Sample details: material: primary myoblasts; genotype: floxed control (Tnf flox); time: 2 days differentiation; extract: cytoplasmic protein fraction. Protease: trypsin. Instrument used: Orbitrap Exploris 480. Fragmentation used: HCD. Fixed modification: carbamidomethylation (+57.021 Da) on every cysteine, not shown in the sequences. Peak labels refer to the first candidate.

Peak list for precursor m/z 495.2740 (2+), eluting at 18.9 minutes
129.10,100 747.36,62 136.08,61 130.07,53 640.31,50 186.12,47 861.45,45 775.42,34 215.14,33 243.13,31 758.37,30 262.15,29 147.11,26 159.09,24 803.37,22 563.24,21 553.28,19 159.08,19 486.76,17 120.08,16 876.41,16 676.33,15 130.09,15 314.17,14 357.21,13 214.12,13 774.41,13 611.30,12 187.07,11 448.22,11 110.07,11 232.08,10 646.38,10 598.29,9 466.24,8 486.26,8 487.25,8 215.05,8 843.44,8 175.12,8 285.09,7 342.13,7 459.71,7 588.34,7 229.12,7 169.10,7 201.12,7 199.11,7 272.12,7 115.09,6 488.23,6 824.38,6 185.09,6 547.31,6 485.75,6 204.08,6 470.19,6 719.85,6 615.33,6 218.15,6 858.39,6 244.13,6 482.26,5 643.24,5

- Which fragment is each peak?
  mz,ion
147.11,y1 +K
588.34,y5
774.41,y6 +W
861.45,y7 +S
615.33,b5
843.44,b7 +ID
129.10,y1-H2O
130.09,y1-NH3
244.13,y2-H2O
357.21,y3-H2O
199.11,b2-NH3
486.76,p-NH3(2+)
159.09,imm(W)

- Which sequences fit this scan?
  KSWNVIDK, confident, 99%

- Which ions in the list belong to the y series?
  y1, y5, y6 and y7.

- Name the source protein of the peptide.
  Lysosomal Pro-X carboxypeptidase (Prcp, Q7TMR0), residues 237 to 244.

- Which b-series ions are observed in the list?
  b5 and b7.

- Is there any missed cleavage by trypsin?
  1 in total, after K1.